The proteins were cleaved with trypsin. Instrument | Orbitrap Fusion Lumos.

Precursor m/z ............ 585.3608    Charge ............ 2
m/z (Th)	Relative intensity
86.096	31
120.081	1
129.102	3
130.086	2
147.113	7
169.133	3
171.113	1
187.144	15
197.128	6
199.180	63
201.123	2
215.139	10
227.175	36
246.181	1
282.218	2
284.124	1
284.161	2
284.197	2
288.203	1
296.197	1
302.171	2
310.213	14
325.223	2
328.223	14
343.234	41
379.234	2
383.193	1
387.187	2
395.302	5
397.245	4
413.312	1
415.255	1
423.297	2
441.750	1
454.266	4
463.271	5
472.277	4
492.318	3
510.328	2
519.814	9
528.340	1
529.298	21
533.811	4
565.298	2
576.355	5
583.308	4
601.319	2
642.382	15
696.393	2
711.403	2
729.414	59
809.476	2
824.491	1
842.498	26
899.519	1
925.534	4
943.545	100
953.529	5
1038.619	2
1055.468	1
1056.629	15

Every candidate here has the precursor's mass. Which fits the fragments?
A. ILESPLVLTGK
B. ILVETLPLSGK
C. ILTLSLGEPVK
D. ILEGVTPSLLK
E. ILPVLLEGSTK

Result: C, ILTLSLGEPVK. Per candidate, the matched b and y ions number 5 for A, 5 for B, 13 for C, 5 for D and 6 for E.

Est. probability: 0.99
Peak assignments:
| m/z | ion |
|---|---|
| 86.096 | immonium L/I |
| 129.102 | y1-H2O |
| 130.086 | y1-NH3 |
| 147.113 | y1 |
| 169.133 | internal PV-CO |
| 171.113 | internal LG |
| 187.144 | internal LT-CO |
| 197.128 | internal PV |
| 199.180 | a2 |
| 201.123 | internal LS |
| 215.139 | internal LT |
| 227.175 | b2 |
| 246.181 | y2 |
| 284.124 | internal GEP |
| 284.161 | internal TLS-H2O |
| 302.171 | internal TLS |
| 310.213 | b3-H2O |
| 325.223 | y3-H2O |
| 328.223 | b3 |
| 343.234 | y3 |
| 383.193 | internal GEPV |
| 387.187 | internal SLGE |
| 415.255 | internal LTLS |
| 423.297 | b4-H2O |
| 454.266 | y4-H2O |
| 463.271 | y9-H2O++ |
| 472.277 | y4 |
| 510.328 | b5-H2O |
| 519.814 | y10-H2O++ |
| 528.340 | b5 |
| 529.298 | y5 |
| 576.355 | parent-H2O++ |
| 642.382 | y6 |
| 711.403 | y7-H2O |
| 729.414 | y7 |
| 809.476 | b8-H2O |
| 824.491 | y8-H2O |
| 842.498 | y8 |
| 925.534 | y9-H2O |
| 943.545 | y9 |
| 1038.619 | y10-H2O |
| 1056.629 | y10 |